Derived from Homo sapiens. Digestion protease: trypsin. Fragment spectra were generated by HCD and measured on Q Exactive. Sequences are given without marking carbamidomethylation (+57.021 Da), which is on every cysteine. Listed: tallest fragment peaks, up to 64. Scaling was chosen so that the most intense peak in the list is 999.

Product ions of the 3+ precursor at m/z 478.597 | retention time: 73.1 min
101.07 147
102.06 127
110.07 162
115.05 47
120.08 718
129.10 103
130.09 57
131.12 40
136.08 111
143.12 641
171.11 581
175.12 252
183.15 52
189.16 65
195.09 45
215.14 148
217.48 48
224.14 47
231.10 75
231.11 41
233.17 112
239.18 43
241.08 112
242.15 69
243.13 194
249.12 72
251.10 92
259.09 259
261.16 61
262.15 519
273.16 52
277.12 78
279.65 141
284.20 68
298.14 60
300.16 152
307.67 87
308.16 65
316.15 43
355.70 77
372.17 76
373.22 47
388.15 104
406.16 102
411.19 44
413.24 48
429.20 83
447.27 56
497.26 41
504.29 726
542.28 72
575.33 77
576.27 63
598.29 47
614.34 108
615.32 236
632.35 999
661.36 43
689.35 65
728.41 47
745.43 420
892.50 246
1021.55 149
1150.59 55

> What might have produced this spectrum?
* LGLEEFLQK(gg)SR | 0.99

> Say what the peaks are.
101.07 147 imm(Q)
102.06 127 imm(E)
110.07 162 n/a
115.05 47 n/a
120.08 718 imm(F)
129.10 103 n/a
130.09 57 n/a
131.12 40 n/a
136.08 111 n/a
143.12 641 a2
171.11 581 b2
175.12 252 y1
183.15 52 n/a
189.16 65 n/a
195.09 45 n/a
215.14 148 int(LE-CO)
217.48 48 n/a
224.14 47 n/a
231.10 75 int(EE-CO)
231.11 41 n/a
233.17 112 int(FL-CO)
239.18 43 n/a
241.08 112 int(EE-H2O)
242.15 69 int(LQ)
243.13 194 int(LE)
249.12 72 int(EF-CO)
251.10 92 n/a
259.09 259 int(EE)
261.16 61 int(FL)
262.15 519 y2
273.16 52 n/a
277.12 78 int(EF)
279.65 141 n/a
284.20 68 b3
298.14 60 n/a
300.16 152 int(GLE)
307.67 87 y4-H2O++
308.16 65 y4-NH3++
316.15 43 n/a
355.70 77 n/a
372.17 76 n/a
373.22 47 y5++
388.15 104 int(EEF-H2O)
406.16 102 int(EEF)
411.19 44 n/a
413.24 48 b4
429.20 83 int(GLEE)
447.27 56 n/a
497.26 41 n/a
504.29 726 y3
542.28 72 b5
575.33 77 n/a
576.27 63 n/a
598.29 47 n/a
614.34 108 y4-H2O
615.32 236 y4-NH3
632.35 999 y4
661.36 43 a6
689.35 65 b6
728.41 47 y5-NH3
745.43 420 y5
892.50 246 y6
1021.55 149 y7
1150.59 55 y8

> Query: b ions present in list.
b2, b3, b4, b5 and b6.

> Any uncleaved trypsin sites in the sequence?
Missed cleavages: none.

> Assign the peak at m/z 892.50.
What appears at m/z 892.50 is y6, namely the last 6 residues (FLQKSR), charge 1+.

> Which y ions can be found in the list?
y1, y2, y3, y4, y5, y6, y7 and y8.